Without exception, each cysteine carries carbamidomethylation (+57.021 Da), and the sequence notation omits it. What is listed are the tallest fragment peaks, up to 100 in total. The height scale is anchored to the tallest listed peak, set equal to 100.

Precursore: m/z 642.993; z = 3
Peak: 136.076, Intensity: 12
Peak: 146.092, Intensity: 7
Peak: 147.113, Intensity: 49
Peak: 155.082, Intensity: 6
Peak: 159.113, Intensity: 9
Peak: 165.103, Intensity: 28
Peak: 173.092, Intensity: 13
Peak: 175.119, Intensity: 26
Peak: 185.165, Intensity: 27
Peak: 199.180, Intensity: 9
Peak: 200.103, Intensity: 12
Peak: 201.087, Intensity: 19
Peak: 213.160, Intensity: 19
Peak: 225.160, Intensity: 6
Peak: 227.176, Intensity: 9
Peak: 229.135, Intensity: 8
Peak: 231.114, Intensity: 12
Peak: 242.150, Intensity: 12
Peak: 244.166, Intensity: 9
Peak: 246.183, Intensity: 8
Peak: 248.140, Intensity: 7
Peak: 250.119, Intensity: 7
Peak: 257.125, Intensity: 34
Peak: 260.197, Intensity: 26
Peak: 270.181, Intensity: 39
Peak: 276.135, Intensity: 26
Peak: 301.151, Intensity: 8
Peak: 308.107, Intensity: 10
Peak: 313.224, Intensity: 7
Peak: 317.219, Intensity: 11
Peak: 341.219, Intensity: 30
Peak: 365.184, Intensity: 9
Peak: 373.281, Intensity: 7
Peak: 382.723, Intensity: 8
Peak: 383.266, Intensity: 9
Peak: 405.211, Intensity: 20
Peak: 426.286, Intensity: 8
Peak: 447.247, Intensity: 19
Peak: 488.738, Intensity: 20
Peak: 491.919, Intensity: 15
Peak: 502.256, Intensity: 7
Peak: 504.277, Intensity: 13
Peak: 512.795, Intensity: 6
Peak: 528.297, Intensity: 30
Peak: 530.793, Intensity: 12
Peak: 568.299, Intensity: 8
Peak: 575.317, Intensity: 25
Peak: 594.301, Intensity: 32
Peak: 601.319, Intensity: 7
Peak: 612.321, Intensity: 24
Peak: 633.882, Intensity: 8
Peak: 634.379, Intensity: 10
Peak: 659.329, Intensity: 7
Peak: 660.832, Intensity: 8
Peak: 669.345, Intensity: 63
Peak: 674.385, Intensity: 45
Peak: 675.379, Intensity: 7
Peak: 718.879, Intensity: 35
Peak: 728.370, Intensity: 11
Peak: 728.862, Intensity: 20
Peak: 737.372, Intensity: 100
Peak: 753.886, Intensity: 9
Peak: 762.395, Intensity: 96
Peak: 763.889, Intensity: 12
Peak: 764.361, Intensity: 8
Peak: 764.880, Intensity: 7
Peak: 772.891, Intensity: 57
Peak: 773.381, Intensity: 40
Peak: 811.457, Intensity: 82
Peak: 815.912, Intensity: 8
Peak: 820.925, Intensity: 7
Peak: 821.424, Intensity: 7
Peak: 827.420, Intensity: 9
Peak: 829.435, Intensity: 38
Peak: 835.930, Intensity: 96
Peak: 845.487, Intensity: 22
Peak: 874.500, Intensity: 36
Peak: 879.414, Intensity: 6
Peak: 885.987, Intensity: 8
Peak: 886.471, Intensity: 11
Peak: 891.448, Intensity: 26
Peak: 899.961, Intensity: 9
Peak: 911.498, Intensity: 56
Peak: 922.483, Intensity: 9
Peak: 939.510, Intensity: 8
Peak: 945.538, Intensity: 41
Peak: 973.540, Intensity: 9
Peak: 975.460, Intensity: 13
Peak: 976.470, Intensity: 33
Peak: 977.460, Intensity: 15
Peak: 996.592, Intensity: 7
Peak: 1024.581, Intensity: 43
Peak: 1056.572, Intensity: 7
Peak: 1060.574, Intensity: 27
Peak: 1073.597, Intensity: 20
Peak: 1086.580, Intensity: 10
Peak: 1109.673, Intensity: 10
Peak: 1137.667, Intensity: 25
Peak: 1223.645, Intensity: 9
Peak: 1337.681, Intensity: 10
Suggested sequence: GAQFSVNYSQGSLRDAVK
Confidence: 99%
Elemental formula: C83H131N25O28 | Share of listed intensity explained: 29% | Cleavages seen: 12 of 17 | Observed mass: 1925.957 Da | Residues whose order the peaks leave open: G1-A2, G11-D15
Interpreted peaks: 136.076 [imm Y], 147.113 [y1], 159.113 [y3^2], 246.183 [y2], 257.125 [b3], 301.151 [int. SVN], 317.219 [y3], 530.793 [y10^2], 612.321 [y11^2], 660.832 [y12-17^2], 669.345 [y12^2], 718.879 [y13^2], 753.886 [y14-17^2], 762.395 [y14^2], 827.420 [y15-17^2], 835.930 [y15^2], 845.487 [y8], 891.448 [y16-17^2], 899.961 [y16^2], 973.540 [y9], 1060.574 [y10], 1223.645 [y11], 1337.681 [y12]
Further peaks fit a co-eluting peptide: VLQATVVAVGSGGK (2+), giving 213.160 [b2], 341.219 [b3], 405.211 [y5], 504.277 [y6], 575.317 [y7], 674.385 [y8], 874.500 [y10], 945.538 [y11], 1073.597 [y12]

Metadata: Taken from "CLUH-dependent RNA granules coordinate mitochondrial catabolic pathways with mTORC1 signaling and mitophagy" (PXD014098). Organism(s): Mus musculus. The sample: material: primary hepatocytes; genotype: liver-specific Cluh knockout. The protein sample was treated with trypsin for digestion. Instrument used: Q Exactive. Fragmentation used: HCD.